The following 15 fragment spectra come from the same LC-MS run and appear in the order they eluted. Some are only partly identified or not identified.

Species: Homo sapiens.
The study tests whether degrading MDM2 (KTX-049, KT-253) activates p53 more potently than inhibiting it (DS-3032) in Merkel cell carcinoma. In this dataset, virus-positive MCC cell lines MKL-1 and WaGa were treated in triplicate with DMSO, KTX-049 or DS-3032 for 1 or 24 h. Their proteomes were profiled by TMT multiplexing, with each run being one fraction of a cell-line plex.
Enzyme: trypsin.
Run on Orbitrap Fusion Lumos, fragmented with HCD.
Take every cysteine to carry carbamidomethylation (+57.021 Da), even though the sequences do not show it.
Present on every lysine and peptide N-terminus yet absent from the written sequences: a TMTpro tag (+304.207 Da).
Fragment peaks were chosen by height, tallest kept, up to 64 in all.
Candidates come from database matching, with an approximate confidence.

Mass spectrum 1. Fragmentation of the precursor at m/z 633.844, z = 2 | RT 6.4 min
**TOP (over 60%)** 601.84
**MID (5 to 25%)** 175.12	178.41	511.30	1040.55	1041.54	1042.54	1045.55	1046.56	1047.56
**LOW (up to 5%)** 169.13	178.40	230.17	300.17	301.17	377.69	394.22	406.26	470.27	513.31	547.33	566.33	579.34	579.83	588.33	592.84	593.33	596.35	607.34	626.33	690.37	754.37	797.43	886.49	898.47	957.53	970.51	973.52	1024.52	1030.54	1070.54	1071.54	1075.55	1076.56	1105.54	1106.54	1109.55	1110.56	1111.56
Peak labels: {"parent-64^2+": 601.84, "y1": 175.12, "a3": 579.34, "b3": 607.34, "b4": 754.37, "b4-64": 690.37, "y5": 513.31, "y8-64": 797.43, "b1": 406.26, "b7-64": 957.53, "b6-64": 886.49, "y3-17": 300.17, "y6-64": 596.35}
Sequence: TSNM(+15.99)PVAAR - leaning, 65%; else something unlisted - doubtful, 35%
Precursor neutral mass: 1265.673 Da

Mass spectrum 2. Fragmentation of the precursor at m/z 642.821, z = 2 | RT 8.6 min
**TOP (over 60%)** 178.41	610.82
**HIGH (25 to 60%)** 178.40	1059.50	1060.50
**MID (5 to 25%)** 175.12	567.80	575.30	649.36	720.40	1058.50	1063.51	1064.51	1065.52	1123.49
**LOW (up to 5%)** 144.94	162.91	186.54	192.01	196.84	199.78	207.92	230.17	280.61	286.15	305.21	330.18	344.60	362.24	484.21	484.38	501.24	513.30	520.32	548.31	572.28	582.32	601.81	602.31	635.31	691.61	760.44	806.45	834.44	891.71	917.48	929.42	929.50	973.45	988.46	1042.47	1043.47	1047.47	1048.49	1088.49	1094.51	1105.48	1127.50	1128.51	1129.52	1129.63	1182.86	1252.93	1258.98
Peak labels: {"parent-64^2+": 610.82, "y1": 175.12, "b4": 720.40, "b3": 649.36, "b5": 834.44, "b1": 362.24, "a2": 520.32, "a5": 806.45, "y2-18": 286.15, "b2": 548.31, "b6-64": 917.48, "intact tag": 305.21, "y5-64": 572.28, "y4-64": 501.24}
Sequence: GWTANM(+15.99)ER - fairly confident, 85%; else something unlisted - doubtful, 15%
Mods: oxidation on M6; Matched intensity: 31%; Precursor neutral mass: 1283.627 Da; Peptide ends: one end was not made by the enzyme; Residues whose order the peaks leave open: M6-E7

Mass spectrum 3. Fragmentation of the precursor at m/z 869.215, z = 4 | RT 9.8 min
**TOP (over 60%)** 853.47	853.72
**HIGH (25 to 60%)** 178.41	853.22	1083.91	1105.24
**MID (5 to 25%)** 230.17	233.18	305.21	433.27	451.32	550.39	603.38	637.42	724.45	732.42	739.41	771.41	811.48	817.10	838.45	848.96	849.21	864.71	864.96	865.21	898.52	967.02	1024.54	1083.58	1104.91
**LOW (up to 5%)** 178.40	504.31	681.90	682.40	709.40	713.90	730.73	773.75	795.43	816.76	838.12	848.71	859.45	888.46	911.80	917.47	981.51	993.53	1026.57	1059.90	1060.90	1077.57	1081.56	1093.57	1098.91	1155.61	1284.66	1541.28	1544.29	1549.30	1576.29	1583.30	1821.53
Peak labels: {"parent-64^4+ isotope": 853.47, "parent-64^4+ 2nd isotope": 853.72, "parent-64^4+": 853.22, "y1": 451.32, "parent-17^4+": 864.96, "y6": 898.52, "y4": 724.45, "parent-17^4+ isotope": 865.21, "y5": 811.48, "y3": 637.42, "y12^2+": 967.02, "b1": 433.27, "b8^2+": 771.41, "y2": 550.39, "y13^2+": 1024.54, "b13^3+ isotope": 817.10, "b4": 732.42, "b3": 603.38, "intact tag": 305.21, "parent-18^4+": 864.71, "y7": 1026.57, "b14^3+": 859.45, "b7^2+": 713.90, "y8": 1155.61, "b15^3+": 888.46, "b2": 504.31, "b12^3+": 773.75, "b13^3+": 816.76, "b11^3+": 730.73, "b16^3+": 917.47, "y9": 1284.66}
Sequence: QAVEM(+15.99)KN(+0.98)DKSEEEQSSSSVK - confident, 99%
Mods: oxidation on M5 and deamidation on N7; Matched intensity: 62%; Precursor neutral mass: 3472.831 Da; Residues whose order the peaks leave open: M5-N7, K9-E11

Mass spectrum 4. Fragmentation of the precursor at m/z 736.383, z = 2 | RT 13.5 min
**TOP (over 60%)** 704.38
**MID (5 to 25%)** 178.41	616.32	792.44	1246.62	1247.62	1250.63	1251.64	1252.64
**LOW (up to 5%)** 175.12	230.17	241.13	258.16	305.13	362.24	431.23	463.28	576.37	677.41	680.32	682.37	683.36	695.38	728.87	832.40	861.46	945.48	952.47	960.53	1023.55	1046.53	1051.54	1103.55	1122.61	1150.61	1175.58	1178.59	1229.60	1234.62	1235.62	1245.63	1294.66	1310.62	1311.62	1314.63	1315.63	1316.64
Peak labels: {"parent-64^2+": 704.38, "y5-64": 616.32, "b5": 792.44, "a8": 1122.61, "b6": 952.47, "b7": 1051.54, "y1": 175.12, "a7": 1023.55, "y5": 680.32, "b8": 1150.61, "b3": 576.37, "b4": 677.41, "b2": 463.28, "y9-64": 1046.53, "y7-64": 832.40, "y8-64": 945.48, "y2-64": 258.16, "b1": 362.24, "y2-17": 305.13}
Sequence: GTLTDCVVM(+15.99)R - fairly confident, 90%
Mods: oxidation on M9; Matched intensity: 55%; Precursor neutral mass: 1470.751 Da; Peptide ends: one end was not made by the enzyme; Residues whose order the peaks leave open: none

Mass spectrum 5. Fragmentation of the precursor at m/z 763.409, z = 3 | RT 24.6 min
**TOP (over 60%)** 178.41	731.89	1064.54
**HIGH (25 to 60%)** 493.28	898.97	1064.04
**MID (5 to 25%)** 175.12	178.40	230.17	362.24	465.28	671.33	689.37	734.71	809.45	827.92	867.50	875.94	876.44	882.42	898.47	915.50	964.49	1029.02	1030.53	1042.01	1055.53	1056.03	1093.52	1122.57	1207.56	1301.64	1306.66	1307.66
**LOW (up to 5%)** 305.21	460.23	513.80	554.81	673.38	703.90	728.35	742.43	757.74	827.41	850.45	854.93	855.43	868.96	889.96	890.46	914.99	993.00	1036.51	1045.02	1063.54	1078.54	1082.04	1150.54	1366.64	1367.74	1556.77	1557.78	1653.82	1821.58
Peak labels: {"b2": 493.28, "y20^2+": 898.47, "y1": 175.12, "b15^2+": 809.45, "b1": 362.24, "y15": 1207.56, "y10": 882.42, "a2": 465.28, "y13": 1093.52, "y7": 671.33, "b12^2+": 703.90, "b18^2+": 914.99, "y14": 1150.54, "y20-17^2+ isotope": 890.46, "parent-17^3+": 757.74, "y8": 728.35, "intact tag": 305.21, "y20-17^2+": 889.96, "y4": 460.23}
Sequence: GMPPPLR(+28.03)GGPGGPGGPGGPMGR - tentative, 45%; else something unlisted - tentative, 55%
Precursor neutral mass: 2287.205 Da

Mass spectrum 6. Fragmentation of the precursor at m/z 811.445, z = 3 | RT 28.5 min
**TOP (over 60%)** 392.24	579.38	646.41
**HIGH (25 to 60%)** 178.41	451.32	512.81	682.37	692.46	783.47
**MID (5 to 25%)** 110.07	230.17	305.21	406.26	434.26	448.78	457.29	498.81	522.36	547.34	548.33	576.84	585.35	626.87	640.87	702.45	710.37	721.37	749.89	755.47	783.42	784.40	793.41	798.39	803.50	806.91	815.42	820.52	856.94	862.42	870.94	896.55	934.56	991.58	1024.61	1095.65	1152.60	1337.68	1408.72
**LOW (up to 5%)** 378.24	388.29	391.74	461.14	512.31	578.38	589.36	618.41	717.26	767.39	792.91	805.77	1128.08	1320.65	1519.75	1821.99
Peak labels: {"y3": 579.38, "b3": 646.41, "b4^2+": 392.24, "b6^2+": 512.81, "y4": 692.46, "b4": 783.47, "y1": 451.32, "b13^2+": 870.94, "b2": 547.34, "imm H": 110.07, "b5^2+": 448.78, "b1": 434.26, "b12^2+": 806.91, "b7^2+": 548.33, "y2": 522.36, "b5": 896.55, "b6": 1024.61, "b8^2+": 576.84, "y7": 991.58, "b10^2+": 721.37, "b13-17^2+": 862.42, "y5": 820.52, "y5-17": 803.50, "b7": 1095.65, "intact tag": 305.21, "y10": 1337.68, "a4": 755.47, "b11^2+": 749.89, "y11": 1408.72, "y6": 934.56, "a1": 406.26, "b12-17^2+": 798.39, "parent-17^3+": 805.77, "Q(+0.98)CGN internal": 461.14, "y10-17": 1320.65, "a3": 618.41, "y12-17": 1519.75}
Sequence: EIVHIQAGQ(+0.98)CGNQIGAK - tentative, 45%; else EIVHLQAGQ(+0.98)CGNQIGAK - tentative, 45%
These differ only by I and L, which have the same mass.
Precursor neutral mass: 2431.313 Da

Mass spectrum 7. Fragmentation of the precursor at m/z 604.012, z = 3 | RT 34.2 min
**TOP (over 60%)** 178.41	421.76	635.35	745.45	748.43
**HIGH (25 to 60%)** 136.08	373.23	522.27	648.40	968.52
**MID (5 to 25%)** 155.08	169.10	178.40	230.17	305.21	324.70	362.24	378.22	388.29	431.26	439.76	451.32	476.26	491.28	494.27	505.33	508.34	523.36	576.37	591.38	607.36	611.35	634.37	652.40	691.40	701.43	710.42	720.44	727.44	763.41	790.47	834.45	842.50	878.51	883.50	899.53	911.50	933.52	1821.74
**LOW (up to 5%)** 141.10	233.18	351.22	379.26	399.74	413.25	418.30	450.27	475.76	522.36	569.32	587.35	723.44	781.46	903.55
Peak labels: {"b3": 635.35, "b4": 748.43, "y5": 745.45, "y6^2+": 421.76, "b2": 522.27, "imm Y": 136.08, "y5^2+": 373.23, "b6": 968.52, "y4": 648.40, "y1": 451.32, "a3": 607.36, "b5": 911.50, "y6": 842.50, "a4": 720.44, "y4^2+": 324.70, "intact tag": 305.21, "y3": 591.38, "y7": 899.53, "b1": 362.24, "a5": 883.50, "a2": 494.27, "y5-18": 727.44, "y2": 508.34, "GP internal": 155.08, "y7^2+": 450.27}
Sequence: GCLLYGPPGT(-18.01)GK - fairly confident, 90%
Mods: dehydration on T10; Matched intensity: 64%; Precursor neutral mass: 1809.014 Da; Residues whose order the peaks leave open: none

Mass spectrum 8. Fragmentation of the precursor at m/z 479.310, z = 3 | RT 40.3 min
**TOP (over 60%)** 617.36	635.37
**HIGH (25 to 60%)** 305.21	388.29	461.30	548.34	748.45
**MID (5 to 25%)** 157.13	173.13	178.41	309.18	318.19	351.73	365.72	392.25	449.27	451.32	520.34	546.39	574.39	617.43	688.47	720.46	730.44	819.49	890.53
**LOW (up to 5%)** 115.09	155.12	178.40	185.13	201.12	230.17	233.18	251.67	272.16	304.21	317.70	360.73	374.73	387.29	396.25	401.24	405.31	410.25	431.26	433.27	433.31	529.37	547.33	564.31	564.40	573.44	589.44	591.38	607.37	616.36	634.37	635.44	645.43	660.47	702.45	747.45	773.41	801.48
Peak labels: none made
Sequence: unknown
Precursor neutral mass: 1434.908 Da

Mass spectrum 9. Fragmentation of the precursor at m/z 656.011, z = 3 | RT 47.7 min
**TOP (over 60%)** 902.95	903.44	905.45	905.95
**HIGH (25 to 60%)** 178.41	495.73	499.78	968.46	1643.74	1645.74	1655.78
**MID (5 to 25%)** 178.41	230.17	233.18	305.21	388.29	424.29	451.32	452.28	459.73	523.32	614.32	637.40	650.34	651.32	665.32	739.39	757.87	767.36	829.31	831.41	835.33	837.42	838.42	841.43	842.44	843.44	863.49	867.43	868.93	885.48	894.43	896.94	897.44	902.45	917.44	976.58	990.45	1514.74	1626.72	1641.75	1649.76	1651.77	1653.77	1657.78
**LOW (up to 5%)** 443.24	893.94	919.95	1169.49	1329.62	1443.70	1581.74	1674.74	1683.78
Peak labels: {"b1": 452.28, "y2": 637.40, "y4": 863.49, "y5": 976.58, "intact tag": 305.21, "b6": 990.45, "y1": 451.32, "y7^2+": 614.32, "b4": 739.39, "y10^2+": 757.87, "b2": 523.32, "parent-17^3+": 650.34, "a1": 424.29, "y10": 1514.74, "b9": 1329.62, "y9": 1443.70}
Sequence: FASENDLPEWK with a sodium ion in place of a proton (+21.982 Da) (unlocalised) - tentative, 40%; else something unlisted - tentative, 60%
Precursor neutral mass: 1965.011 Da

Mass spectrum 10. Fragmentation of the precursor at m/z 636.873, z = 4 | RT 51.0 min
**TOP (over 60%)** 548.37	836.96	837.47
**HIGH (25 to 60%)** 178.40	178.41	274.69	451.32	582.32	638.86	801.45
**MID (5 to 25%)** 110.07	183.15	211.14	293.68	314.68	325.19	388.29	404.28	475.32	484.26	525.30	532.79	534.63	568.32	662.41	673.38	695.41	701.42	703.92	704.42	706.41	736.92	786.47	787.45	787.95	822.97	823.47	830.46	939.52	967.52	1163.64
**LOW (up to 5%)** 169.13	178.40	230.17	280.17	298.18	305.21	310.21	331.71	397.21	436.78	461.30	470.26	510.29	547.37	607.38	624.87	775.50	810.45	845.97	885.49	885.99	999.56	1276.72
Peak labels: {"y2": 548.37, "b13^2+ isotope": 837.47, "b13^2+": 836.96, "y2^2+": 274.69, "y1": 451.32, "b9^2+": 638.86, "b12^2+": 801.45, "b8^2+": 582.32, "b6^2+": 484.26, "b6": 967.52, "PLN internal": 325.19, "PL-28 internal": 183.15, "b5": 830.46, "y3": 662.41, "b11^2+": 736.92, "b2": 475.32, "b10^2+": 695.41, "b1": 404.28, "b4": 701.42, "PL internal": 211.14, "imm H": 110.07, "a6": 939.52, "b7^2+": 532.79, "b8": 1163.64, "intact tag": 305.21, "LT(-18.01)EA internal": 397.21, "PVL internal": 310.21, "b9": 1276.72, "b14^2+ isotope": 885.99, "y4": 775.50, "y5^2+": 436.78, "y3^2+": 331.71, "b14^2+": 885.49}
Sequence: VAPEEHPVLLT(-18.01)EAPLNPK - fairly confident, 85%; else something unlisted - doubtful, 15%
Mods: dehydration on T11; Matched intensity: 70%; Precursor neutral mass: 2543.463 Da; Residues whose order the peaks leave open: P3-E4

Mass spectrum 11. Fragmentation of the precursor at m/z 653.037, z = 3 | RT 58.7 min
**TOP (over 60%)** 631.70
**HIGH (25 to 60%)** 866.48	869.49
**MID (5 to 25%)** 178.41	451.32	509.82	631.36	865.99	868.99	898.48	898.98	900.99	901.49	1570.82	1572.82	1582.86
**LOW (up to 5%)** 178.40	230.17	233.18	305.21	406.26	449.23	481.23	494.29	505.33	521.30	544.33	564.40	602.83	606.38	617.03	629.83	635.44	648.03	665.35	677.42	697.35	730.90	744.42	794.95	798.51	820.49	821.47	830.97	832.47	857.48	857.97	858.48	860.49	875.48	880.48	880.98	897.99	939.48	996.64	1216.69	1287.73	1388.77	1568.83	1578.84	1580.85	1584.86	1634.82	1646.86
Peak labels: {"parent-64^3+": 631.70, "y1": 451.32, "y2": 564.40, "b1": 406.26, "b2": 505.33, "y6": 996.64, "y3": 635.44, "y10-64": 1388.77, "intact tag": 305.21, "y4": 798.51, "y9-64": 1287.73, "y8-64": 1216.69, "b3": 606.38, "b4": 677.42}
Sequence: TVTAM(+15.99)DVVYALK with a sodium ion in place of a proton (+21.982 Da); the site is not settled - tentative, 40%; else something unlisted - tentative, 60%
Precursor neutral mass: 1956.089 Da

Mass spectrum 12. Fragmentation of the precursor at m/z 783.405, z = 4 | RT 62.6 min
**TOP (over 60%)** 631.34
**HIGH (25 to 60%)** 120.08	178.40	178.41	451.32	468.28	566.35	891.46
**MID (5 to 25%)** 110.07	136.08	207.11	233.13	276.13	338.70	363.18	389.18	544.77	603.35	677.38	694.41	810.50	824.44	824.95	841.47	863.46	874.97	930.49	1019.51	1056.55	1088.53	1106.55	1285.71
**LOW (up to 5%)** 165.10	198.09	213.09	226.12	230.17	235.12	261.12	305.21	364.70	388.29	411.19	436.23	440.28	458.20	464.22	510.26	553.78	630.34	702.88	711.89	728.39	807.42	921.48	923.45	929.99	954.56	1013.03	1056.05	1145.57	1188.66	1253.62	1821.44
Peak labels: {"b2": 631.34, "b4": 891.46, "y2": 566.35, "b1": 468.28, "imm F": 120.08, "y1": 451.32, "y8": 1285.71, "y3": 694.41, "y11^2+ isotope": 824.95, "y4": 841.47, "y11^2+": 824.44, "b5": 1019.51, "PYQ internal": 389.18, "imm Y": 136.08, "imm H": 110.07, "y12^2+": 874.97, "a4": 863.46, "y15^2+ isotope": 1056.55, "b15^2+": 1088.53, "a2": 603.35, "PQH internal": 363.18, "YP-28 internal": 233.13, "y3-18^2+": 338.70, "b6": 1106.55, "y3-17": 677.38, "y13-17^2+": 930.49, "FQ internal": 276.13, "intact tag": 305.21, "y9^2+": 711.89, "y9-18^2+": 702.88, "y5": 954.56, "HP internal": 235.12, "y15^2+": 1056.05, "y7": 1188.66, "a1": 440.28, "y13-18^2+": 929.99, "YP internal": 261.12, "PQ internal": 226.12, "TPQH internal": 464.22, "b7": 1253.62, "b3": 728.39}
Sequence: YYPYQSFQTPQHPSFLFQDK with an M+1 precursor - fairly confident, 95%
Mods: only the fixed ones; Matched intensity: 78%; Precursor neutral mass: 3129.591 Da (M+1 peak); Residues whose order the peaks leave open: P10-Q11, S14-F15

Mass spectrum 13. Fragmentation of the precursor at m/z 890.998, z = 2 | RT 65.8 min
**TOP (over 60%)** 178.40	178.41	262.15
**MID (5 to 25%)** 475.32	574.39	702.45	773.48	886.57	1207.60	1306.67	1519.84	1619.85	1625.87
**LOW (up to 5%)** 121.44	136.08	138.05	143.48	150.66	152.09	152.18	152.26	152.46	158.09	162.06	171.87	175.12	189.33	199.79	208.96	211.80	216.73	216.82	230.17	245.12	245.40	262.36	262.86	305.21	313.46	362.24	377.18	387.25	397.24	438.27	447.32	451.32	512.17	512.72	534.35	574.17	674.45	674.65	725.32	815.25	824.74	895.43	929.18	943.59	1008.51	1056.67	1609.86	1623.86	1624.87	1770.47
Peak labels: {"y2": 262.15, "b4": 702.45, "b5": 773.48, "b12": 1519.84, "b3": 574.39, "b6": 886.57, "b2": 475.32, "y11": 1207.60, "y12": 1306.67, "b7": 943.59, "b8": 1056.67, "y1": 175.12, "b1": 362.24, "y8": 895.43, "y3": 377.18, "a2": 447.32, "intact tag": 305.21, "y9": 1008.51, "y2-17": 245.12, "y1-17": 158.09, "a4": 674.45, "y6": 725.32}
Sequence: GLVQALGLSNFN(+0.98)SR - confident, 99%
Mods: deamidation on N12; Matched intensity: 38%; Precursor neutral mass: 1779.981 Da; Residues whose order the peaks leave open: S9-F11

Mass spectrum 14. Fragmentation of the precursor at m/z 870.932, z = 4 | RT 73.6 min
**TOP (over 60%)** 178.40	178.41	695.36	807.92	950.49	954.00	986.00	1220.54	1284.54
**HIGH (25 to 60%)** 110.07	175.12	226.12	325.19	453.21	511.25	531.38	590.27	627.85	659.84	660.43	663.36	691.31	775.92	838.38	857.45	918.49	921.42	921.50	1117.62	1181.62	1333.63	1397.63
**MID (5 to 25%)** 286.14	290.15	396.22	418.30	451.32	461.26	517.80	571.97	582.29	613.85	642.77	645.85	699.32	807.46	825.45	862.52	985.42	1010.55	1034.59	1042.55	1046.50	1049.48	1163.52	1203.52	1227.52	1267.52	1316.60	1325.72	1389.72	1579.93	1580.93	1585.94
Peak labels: {"y10-64": 1220.54, "b11^2+": 807.92, "b15^2+": 986.00, "b9^2+": 695.36, "b14^2+": 950.49, "y10": 1284.54, "y4": 590.27, "y11-64": 1333.63, "y6": 838.38, "y1": 175.12, "imm H": 110.07, "y5": 691.31, "PQ internal": 226.12, "b8^2+": 659.84, "y11": 1397.63, "y3": 453.21, "b3": 660.43, "y7-64": 921.42, "b7": 1181.62, "PQVAD internal": 511.25, "b2": 531.38, "PQV internal": 325.19, "b12^2+": 857.45, "y7": 985.42, "PQVADA internal": 582.29, "b1": 418.30, "b16^2+": 1042.55, "y8-64": 1049.48, "b9": 1389.72, "y18^2+": 1046.50, "APQV internal": 396.22, "y2": 290.15, "y11^2+": 699.32, "y10^2+": 642.77, "y9": 1227.52, "y10-17": 1267.52, "y9-64": 1163.52, "VAD internal": 286.14}
Sequence: LLEM(+31.99)NLMHAPQVADAILGNQM(+15.99)FTHYDR - leaning, 70%; else LLEMNLM(+31.99)HAPQVADAILGNQM(+15.99)FTHYDR - doubtful, 15%
These differ only in where the modification sits.
Precursor neutral mass: 3479.699 Da

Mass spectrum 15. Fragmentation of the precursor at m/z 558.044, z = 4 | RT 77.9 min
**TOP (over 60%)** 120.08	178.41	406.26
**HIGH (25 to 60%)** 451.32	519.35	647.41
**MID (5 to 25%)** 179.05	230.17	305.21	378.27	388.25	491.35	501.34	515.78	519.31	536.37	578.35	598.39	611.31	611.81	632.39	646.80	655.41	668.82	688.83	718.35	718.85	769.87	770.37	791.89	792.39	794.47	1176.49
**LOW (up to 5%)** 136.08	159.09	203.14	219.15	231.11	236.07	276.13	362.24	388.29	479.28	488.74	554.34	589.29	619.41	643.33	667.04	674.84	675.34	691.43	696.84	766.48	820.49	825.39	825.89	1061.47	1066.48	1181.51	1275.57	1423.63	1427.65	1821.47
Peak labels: {"b1": 406.26, "imm F": 120.08, "b2": 519.35, "b3": 647.41, "y1": 451.32, "y8^2+": 668.82, "y10^2+ isotope": 792.39, "y3": 655.41, "b4": 794.47, "y9^2+ isotope": 718.85, "y9^2+": 718.35, "intact tag": 305.21, "y10^2+": 791.89, "b2-18": 501.34, "a2": 491.35, "y2": 598.39, "a1": 378.27, "imm W": 159.09, "a3": 619.41, "a4": 766.48, "QF internal": 276.13}
Sequence: TIQFVDWCPTGFK, carrying a sodium ion in place of a proton (+21.982 Da) at an undetermined site - fairly confident, 90%
Precursor neutral mass: 2228.147 Da